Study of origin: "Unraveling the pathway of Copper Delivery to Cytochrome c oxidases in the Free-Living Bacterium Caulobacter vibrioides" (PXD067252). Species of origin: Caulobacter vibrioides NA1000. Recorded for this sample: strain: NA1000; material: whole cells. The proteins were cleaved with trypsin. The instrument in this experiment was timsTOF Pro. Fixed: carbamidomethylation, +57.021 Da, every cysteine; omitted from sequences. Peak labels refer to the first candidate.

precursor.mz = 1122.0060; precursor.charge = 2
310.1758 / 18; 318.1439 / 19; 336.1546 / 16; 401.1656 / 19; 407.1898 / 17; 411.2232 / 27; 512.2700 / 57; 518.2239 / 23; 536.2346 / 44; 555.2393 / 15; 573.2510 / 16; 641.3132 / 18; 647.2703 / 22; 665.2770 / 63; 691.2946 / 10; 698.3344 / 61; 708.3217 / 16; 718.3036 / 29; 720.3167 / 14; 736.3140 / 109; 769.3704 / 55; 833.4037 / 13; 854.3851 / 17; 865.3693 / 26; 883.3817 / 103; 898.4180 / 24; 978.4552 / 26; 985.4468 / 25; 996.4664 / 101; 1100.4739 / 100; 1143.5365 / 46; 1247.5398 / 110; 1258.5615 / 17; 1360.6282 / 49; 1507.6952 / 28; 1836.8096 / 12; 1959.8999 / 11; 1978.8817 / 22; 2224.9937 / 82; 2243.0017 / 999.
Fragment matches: 310.1758 y2, 318.1439 b3-18, 336.1546 b3, 401.1656 internal-AAEE, 407.1898 b4, 411.2232 y3, 512.2700 y4, 518.2239 b5-18, 536.2346 b5, 641.3132 y5, 647.2703 b6-18, 665.2770 b6, 698.3344 y6, 708.3217 a7, 718.3036 b7-18, 736.3140 b7, 769.3704 y7, 854.3851 y15^2, 865.3693 b8-18, 883.3817 b8, 898.4180 y8, 978.4552 b9-18, 985.4468 y9, 996.4664 b9, 1100.4739 y10, 1143.5365 b10, 1247.5398 y11, 1258.5615 b11, 1360.6282 y12, 1507.6952 y13, 1836.8096 y16, 1978.8817 y18, 2243.0017 prec
ID: YTAAEEAFLFDSEAGETTYK
Confidence in the match: 0.99
Monoisotopic mass: 2241.9954 Da
Cleavages seen: 17 of 19
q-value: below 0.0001
From protein: TonB-dependent outer membrane receptor (CCNA_01155, A0A0H3C8S1)
Residues: 510-529
Neutral mass: 2241.997 Da
Order not shown by the fragments: Y1-T2, Y19-K20